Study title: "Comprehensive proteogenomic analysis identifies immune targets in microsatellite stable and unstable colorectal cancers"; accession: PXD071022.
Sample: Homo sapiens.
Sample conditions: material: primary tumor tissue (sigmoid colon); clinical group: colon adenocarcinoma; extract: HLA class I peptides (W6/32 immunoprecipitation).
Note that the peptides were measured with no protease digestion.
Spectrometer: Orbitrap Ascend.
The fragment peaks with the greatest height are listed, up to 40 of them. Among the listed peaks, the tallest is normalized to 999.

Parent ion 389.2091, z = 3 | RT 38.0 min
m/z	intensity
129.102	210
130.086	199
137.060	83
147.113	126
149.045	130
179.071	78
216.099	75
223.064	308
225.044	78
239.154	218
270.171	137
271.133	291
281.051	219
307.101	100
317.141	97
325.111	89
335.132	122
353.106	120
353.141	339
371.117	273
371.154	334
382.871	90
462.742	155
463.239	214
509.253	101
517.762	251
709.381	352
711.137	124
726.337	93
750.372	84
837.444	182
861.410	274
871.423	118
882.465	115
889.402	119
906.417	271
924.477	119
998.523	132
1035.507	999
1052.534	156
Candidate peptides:
1. IQSQWRGYK: very strong, 99%
Modifications: none; Molecular formula: C53H80N16O14; Error: +1.3 ppm; Share of listed intensity explained: 36%; Cleavages seen: 5 of 8; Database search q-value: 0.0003; From protein: Ras GTPase-activating-like protein IQGAP1 (IQGAP1, P46940); Location: 782-790; Neutral mass: 1164.605 Da; Stretches of unproven order: W5-Y8
Peak assignments: 129.102 -> y1-H2O; 130.086 -> y1-NH3; 147.113 -> y1; 462.742 -> y7^2+; 517.762 -> y8-H2O^2+; 709.381 -> y5; 837.444 -> y6; 924.477 -> y7; 1035.507 -> y8-NH3; 1052.534 -> y8